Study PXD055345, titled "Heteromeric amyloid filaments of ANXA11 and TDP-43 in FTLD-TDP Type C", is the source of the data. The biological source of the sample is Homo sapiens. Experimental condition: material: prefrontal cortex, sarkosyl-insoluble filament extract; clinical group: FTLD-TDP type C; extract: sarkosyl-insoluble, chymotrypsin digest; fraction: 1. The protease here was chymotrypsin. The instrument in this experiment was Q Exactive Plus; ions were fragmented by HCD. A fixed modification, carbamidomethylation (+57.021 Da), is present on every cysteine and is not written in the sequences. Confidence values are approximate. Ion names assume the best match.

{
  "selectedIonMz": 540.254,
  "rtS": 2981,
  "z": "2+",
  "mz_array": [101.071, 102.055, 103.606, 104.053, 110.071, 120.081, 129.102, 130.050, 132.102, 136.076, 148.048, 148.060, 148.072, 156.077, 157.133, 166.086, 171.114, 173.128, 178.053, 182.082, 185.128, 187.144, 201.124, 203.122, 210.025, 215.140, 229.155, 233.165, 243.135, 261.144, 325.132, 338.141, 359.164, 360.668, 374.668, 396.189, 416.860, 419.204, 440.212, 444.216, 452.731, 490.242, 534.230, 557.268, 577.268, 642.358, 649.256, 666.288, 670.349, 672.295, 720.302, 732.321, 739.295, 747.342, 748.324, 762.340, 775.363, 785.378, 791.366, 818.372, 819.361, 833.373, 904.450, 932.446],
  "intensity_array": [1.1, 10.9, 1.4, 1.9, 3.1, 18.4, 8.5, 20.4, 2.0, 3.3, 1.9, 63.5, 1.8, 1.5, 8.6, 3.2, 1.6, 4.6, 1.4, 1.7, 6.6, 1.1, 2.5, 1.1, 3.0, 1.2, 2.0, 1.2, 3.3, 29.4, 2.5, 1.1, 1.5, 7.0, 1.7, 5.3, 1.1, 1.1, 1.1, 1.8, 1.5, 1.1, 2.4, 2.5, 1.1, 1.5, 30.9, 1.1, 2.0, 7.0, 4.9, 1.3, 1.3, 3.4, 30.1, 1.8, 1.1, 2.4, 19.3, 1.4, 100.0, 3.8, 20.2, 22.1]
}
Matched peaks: y1 = 148.06, y2 = 261.14, b3 = 419.20, b4 = 534.23, b5 = 649.26, b5++ = 325.13, b6 = 748.32, b6++ = 374.67, b7 = 819.36, b8 = 932.45, y1-H2O = 130.05, y2-H2O = 243.14, a7 = 791.37, a8 = 904.45, internal AL-CO = 157.13, internal VA = 171.11, internal AL = 185.13, imm E = 102.06, imm F = 120.08
Candidate: FDRDDVALE
Probability: 0.99
Mods: none
Molecular formula: C46H70N12O18
Calculated monoisotopic mass: 1078.4931 Da
Protein: Ferritin light chain (FTL, P02792)
Protein positions: 38-46
Taxon: Homo sapiens
Precursor neutral mass: 1078.493 Da
Peptide ends: one end was not made by the enzyme
Order taken from the database: F1-R3